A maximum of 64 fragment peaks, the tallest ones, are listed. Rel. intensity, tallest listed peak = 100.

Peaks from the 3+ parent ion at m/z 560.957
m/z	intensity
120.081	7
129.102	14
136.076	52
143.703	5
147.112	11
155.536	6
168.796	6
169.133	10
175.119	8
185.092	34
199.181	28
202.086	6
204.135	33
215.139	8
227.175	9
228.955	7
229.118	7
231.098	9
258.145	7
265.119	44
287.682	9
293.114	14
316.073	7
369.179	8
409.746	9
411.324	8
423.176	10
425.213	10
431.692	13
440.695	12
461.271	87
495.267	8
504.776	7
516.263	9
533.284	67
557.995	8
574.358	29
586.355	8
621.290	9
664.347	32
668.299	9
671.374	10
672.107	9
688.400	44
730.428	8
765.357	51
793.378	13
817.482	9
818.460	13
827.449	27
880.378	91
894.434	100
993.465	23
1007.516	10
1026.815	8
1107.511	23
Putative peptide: DPTTHNVDINIGSIGK, probability 90%
Molecular formula: C71H117N21O26
Explained intensity: 44%
Cleavages seen: 7 of 15
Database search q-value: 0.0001
From protein: Breast cancer type 1 susceptibility protein-like isoform X1 (LOC113497643, A0A7E5VXI2)
Location: 490-505
Taxon: Trichoplusia ni
Observed mass: 1679.849 Da
Annotated peaks:
120.081	7	none
129.102	14	y(1)-H2O
136.076	52	none
143.703	5	none
147.112	11	y(1)
155.536	6	none
168.796	6	none
169.133	10	none
175.119	8	none
185.092	34	a(2)
199.181	28	none
202.086	6	none
204.135	33	y(2)
215.139	8	none
227.175	9	none
228.955	7	none
229.118	7	DI internal
231.098	9	none
258.145	7	IGS internal
265.119	44	none
287.682	9	y(6)++
293.114	14	none
316.073	7	none
369.179	8	none
409.746	9	none
411.324	8	none
423.176	10	none
425.213	10	none
431.692	13	b(8)-H2O++
440.695	12	b(8)++
461.271	87	y(5)
495.267	8	none
504.776	7	none
516.263	9	none
533.284	67	none
557.995	8	none
574.358	29	y(6)
586.355	8	none
621.290	9	none
664.347	32	none
668.299	9	none
671.374	10	y(7)-NH3
672.107	9	none
688.400	44	y(7)
730.428	8	none
765.357	51	b(7)
793.378	13	none
817.482	9	none
818.460	13	none
827.449	27	none
880.378	91	b(8)
894.434	100	none
993.465	23	b(9)
1007.516	10	none
1026.815	8	none
1107.511	23	b(10)

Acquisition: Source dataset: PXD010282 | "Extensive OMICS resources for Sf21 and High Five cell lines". The study's record names Spodoptera frugiperda and Trichoplusia ni. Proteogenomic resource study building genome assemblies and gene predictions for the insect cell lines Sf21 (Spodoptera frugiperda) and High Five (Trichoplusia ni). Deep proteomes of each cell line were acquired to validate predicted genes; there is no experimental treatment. Experimental condition: strain: High Five; material: cells; extract: tryptic peptides, high pH reversed-phase prefractionated; method: MaxQuant Andromeda peak list, HCD FTMS. Enzymatic digestion was performed using trypsin. Where isotope peaks gave a fragment's charge, it was converted to its singly charged m/z.